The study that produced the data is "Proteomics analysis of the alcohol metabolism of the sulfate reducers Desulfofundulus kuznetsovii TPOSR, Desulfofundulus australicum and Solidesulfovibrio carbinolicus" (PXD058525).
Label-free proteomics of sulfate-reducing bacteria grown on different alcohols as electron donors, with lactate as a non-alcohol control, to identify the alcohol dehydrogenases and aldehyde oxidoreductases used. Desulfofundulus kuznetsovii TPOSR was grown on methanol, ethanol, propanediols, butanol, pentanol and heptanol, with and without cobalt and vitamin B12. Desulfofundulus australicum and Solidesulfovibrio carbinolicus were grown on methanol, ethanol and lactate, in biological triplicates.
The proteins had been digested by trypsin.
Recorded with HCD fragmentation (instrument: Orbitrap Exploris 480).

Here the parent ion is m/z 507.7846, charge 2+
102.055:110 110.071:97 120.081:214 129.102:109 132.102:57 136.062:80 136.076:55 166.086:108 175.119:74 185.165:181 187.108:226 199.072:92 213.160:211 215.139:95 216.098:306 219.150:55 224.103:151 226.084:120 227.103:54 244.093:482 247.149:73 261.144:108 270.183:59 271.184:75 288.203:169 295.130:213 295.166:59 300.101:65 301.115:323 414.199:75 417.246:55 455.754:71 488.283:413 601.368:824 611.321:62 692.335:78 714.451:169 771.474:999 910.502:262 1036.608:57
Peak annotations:
- y1 +R, 175.119
- y2 +L, 288.203
- y3 +E, 417.246
- y4 +A, 488.283
- y5 +I, 601.368
- y6 +I, 714.451
- y7 +G, 771.474
- b2 +NE, 244.093
- b3 +G, 301.115
- b4 +I, 414.199
- b2-H2O, 226.084
- a2, 216.098
- Imm-E, 102.055
Peptide call: NEGIIAELR, high, 99%
PTMs: none; Calculated monoisotopic mass: 1013.5506 Da; Mass error: +4.0 ppm; Matched intensity: 58%; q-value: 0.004; Source protein: Isoleucine--tRNA ligase (ileS, A0A1M6CHS0); Position in protein: 370-378; Observed mass: 1013.555 Da; Termini: one end was not made by the enzyme